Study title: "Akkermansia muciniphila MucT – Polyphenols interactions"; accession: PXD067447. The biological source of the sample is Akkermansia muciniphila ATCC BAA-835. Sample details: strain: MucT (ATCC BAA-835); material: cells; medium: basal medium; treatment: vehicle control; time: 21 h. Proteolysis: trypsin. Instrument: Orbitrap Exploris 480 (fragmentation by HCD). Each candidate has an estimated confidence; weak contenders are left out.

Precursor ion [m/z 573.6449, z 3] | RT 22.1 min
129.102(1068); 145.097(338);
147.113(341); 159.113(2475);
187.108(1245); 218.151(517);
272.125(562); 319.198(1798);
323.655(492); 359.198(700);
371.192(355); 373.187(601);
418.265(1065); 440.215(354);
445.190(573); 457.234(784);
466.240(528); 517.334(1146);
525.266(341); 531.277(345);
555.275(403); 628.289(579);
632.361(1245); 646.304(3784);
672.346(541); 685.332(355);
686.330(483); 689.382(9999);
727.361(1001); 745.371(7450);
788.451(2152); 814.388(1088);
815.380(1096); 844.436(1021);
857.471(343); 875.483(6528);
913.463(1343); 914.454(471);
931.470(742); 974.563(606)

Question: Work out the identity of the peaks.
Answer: y1-H2O+ (129.102), a2+ (145.097), y1+ (147.113), VS-CO internal (159.113), VS internal (187.108), y2+ (218.151), VGD internal (272.125), y3+ (319.198), b6++ (323.655), VGDV internal (371.192), b7++ (373.187), y4+ (418.265), TEDV internal (445.190), b9-H2O++ (457.234), b9++ (466.240), y5+ (517.334), b5+ (531.277), b6-H2O+ (628.289), y6+ (632.361), b6+ (646.304), y7+ (689.382), b7-H2O+ (727.361), b7+ (745.371), y8+ (788.451), b8+ (844.436), y9-H2O+ (857.471), y9+ (875.483), b9-H2O+ (913.463), b9-NH3+ (914.454), b9+ (931.470)

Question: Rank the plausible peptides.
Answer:
  TAKTEDVVSVGDVVTAK: 99%